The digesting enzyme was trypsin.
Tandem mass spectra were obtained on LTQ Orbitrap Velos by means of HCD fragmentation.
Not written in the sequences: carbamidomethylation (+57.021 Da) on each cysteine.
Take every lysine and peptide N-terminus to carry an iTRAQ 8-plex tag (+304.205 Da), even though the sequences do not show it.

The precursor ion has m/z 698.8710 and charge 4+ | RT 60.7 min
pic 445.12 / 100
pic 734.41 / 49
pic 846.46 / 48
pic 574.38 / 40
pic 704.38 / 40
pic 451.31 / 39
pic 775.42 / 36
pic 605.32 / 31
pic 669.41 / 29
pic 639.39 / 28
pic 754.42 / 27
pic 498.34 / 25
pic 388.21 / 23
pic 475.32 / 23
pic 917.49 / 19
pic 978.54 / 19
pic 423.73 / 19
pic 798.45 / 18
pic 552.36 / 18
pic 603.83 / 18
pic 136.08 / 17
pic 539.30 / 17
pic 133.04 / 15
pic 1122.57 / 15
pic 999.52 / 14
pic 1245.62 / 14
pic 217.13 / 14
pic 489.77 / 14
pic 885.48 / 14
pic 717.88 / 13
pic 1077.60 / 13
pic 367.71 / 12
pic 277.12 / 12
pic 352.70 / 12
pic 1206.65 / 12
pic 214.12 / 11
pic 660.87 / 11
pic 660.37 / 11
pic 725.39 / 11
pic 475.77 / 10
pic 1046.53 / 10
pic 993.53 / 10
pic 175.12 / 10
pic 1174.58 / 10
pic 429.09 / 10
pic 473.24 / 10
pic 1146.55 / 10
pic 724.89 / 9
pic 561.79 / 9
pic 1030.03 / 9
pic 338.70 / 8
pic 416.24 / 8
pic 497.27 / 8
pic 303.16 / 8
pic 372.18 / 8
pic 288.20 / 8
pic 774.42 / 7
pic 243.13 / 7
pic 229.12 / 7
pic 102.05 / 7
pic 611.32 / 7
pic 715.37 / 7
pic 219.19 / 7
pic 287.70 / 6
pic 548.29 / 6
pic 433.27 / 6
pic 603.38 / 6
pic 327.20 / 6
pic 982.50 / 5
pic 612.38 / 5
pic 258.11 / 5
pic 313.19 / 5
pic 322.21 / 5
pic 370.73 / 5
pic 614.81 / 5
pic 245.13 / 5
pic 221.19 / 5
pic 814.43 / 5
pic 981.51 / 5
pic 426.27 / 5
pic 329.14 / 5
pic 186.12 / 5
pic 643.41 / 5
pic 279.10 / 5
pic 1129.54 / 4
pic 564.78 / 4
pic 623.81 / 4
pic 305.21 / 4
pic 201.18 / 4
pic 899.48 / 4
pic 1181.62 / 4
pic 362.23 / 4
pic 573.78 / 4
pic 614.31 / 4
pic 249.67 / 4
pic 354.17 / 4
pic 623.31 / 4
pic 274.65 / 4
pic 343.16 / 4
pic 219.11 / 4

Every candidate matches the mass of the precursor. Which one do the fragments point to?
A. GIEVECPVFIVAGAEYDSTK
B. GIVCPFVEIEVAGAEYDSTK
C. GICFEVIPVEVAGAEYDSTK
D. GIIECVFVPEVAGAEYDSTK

B

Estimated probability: 99%
Peaks accounted for:
ion	m/z
y1	451.31
y2	552.36
y3	639.39
y4	754.42
y5	917.49
y6	1046.53
y8	1174.58
y9	1245.62
y9^2	623.31
y15^2	981.51
y16^2	1030.03
b1	362.23
b2	475.32
b3	574.38
b4	734.41
b6	978.54
b7	1077.60
b8	1206.65
y5-H2O	899.48
y9-H2O^2	614.31
y9-NH3^2	614.81
GAE internal	258.11
AGAE internal	329.14
EIE-H2O internal	354.17
EIE internal	372.18
PFVE internal	473.24
PFVEIE internal	715.37
immonium E	102.05
immonium C(cam)	133.04
immonium Y	136.08
tag ion	305.21
y9^2 isotope	623.81